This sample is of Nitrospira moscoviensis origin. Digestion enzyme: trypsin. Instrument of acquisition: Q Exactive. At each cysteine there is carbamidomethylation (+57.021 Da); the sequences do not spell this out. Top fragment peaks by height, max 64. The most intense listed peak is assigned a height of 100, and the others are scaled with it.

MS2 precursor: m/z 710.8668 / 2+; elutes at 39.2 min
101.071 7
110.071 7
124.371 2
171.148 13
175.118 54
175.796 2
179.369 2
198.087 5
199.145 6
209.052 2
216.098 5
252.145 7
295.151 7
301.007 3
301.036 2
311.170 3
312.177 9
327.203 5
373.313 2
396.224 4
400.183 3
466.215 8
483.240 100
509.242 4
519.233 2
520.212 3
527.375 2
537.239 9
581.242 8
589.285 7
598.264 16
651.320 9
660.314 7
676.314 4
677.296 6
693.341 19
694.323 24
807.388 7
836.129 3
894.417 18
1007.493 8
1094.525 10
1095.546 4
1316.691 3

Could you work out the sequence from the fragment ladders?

The precursor ion (m/z 710.8668, charge 2+) has a neutral mass of 1419.719 Da.

Take water plus a proton (19.018) as the start and read the y series from the C-terminus:
y1 175.118: +156.100 = R
y 589.285: +414.167 = an unread stretch
y 660.314: +71.029 = A
y 807.388: +147.074 = F
y 894.417: +87.029 = S
y 1007.493: +113.076 = L/I
y 1094.525: +87.032 = S
Subtract the last y ion from the whole peptide (MH+): 326.20 = an unread stretch

b series (read from the N-terminus; start 1.007, a proton):
b2 199.145: +198.138 = tentatively V + V
b3 327.203: +128.058 = Q

Partial sequence: [198.138 Da]QSLSFA[414.167 Da]R. Read L as L or I.

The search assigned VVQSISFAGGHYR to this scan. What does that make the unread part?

198.138: VV, 198.137 by calculation
414.167: GGHY, 414.165 by calculation
The peptide's calculated mass is 1419.726 Da.

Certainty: confident, 99%
Annotation: 175.118: y1, 894.417: y8, 171.148: a2, 1094.525: y10, 1007.493: y9, 101.071: Q immonium, 807.388: y7, 589.285: y5, 110.071: H immonium, 660.314: y6, 199.145: b2, 327.203: b3, 396.224: b4-H2O